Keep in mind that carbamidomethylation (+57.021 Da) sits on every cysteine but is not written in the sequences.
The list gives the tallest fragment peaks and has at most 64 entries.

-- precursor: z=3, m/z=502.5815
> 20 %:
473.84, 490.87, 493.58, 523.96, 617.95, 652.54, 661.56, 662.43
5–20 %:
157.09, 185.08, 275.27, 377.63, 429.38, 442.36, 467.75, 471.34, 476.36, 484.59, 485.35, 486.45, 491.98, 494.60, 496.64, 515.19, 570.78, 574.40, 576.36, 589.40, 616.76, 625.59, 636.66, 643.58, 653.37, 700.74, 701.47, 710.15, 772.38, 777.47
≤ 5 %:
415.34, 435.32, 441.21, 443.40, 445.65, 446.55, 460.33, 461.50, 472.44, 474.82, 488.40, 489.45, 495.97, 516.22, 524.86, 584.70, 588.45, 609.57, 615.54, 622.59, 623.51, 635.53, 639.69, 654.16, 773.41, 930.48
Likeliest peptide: SPSSTPPFEWDKK [0.99]
Error: +1.9 ppm; Bonds covered: 7 of 12; Residues the ladder does not order: P6-E9, W10-D11
Marked peaks: 157.09 a2; 185.08 b2; 275.27 y2; 460.33 b5; 473.84 y12^3; 496.64 precursor-H2O^3; 523.96 y8^2; 574.40 y9^2; 576.36 y4; 617.95 y10^2; 652.54 y11-H2O^2; 661.56 y11^2; 930.48 b9

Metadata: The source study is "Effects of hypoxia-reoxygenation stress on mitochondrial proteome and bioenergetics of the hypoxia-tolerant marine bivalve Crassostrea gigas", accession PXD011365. The specimen is from Magallana gigas. Sample details: material: gill mitochondria; extract: phosphoprotein-enriched mitochondrial proteins. Proteolysis: trypsin. The fragment scans are low resolution (about ±0.5 m/z).